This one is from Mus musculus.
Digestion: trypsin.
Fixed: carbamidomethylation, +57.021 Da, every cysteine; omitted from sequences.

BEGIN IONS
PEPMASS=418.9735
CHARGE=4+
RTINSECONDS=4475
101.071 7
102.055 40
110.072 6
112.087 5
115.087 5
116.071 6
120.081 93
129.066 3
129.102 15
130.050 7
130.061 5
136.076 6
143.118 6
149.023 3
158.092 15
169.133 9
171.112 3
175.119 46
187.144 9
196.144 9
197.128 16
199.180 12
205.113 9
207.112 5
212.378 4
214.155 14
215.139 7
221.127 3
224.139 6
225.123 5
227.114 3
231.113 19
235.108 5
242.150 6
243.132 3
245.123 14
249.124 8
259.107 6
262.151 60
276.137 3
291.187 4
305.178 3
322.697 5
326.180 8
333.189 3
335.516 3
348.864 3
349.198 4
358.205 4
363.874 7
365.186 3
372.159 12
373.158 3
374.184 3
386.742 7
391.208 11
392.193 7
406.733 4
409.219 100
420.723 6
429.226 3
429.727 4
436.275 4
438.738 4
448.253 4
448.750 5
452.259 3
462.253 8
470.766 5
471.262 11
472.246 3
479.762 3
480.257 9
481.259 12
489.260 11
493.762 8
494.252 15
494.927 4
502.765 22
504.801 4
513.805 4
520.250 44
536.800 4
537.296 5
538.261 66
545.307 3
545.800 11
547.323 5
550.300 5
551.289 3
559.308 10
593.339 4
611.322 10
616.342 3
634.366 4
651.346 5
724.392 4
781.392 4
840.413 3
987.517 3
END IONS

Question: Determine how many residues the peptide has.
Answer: Number of residues: 13.

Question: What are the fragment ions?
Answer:
175.119	y1 +R
262.151	y2 +S
409.219	y3 +F
205.113	y3++
538.261	y4 +E
651.346	y5 +L
326.180	y5++
242.150	b2 +QL
158.092	y1-NH3
245.123	y2-NH3
391.208	y3-H2O
392.193	y3-NH3
520.250	y4-H2O
224.139	b2-H2O
225.123	b2-NH3
372.159	b3-NH3
502.765	b8-H2O++
559.308	b9-H2O++
101.071	a1
214.155	a2
187.144	int. TL-CO
197.128	int. TL-H2O
207.112	int. FS-CO
215.139	int. TL
221.127	int. FT-CO
231.113	int. FT-H2O
235.108	int. FS
243.132	int. LE
249.124	int. FT
276.137	int. M[Oxidation]K
102.055	E immonium
112.087	R-NH3 immonium
120.081	F immonium

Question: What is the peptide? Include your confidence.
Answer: QLM[Oxidation]KKEFTLEFSR [near certain, 99%]

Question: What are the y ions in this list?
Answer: y1, y2, y3, y4 and y5.

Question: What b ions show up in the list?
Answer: b2.

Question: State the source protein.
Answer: Sarcoplasmic/endoplasmic reticulum calcium ATPase 1 (Atp2a1, Q8R429), residues 477 to 489 (not unique: other genes encoding it, 1).